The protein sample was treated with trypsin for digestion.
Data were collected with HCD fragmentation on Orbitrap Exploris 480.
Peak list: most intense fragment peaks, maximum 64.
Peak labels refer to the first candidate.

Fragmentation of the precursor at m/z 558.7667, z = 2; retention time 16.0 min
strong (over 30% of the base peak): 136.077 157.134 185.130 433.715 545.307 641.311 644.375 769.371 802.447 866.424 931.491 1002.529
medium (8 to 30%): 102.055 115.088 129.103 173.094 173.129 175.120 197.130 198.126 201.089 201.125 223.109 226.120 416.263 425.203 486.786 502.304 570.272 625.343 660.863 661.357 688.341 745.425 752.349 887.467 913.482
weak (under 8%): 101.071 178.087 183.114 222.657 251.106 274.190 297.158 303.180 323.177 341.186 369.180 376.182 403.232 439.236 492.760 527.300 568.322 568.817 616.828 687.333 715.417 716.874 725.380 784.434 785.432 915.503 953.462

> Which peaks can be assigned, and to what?
175.120,y1+
439.236,y3+
570.272,y4+
641.311,y5+
769.371,y6+
866.424,y7+
433.715,y7++
953.462,y8+
251.106,b2+
752.349,y6-NH3+
376.182,y6-H2O++
425.203,y7-NH3++
223.109,a2+
297.158,int PQA
101.071,Q immonium
136.077,Y immonium

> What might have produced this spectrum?
  YSPQAMTYR (confidence 0.99)
Probably mixed in: LAEGTVELQR (2+, m/z 558.31): b2+ 185.130, y2+ 303.180, y3+ 416.263, y4+ 545.307, y5+ 644.375, y6+ 745.425, y7+ 802.447, y8+ 931.491, y9+ 1002.529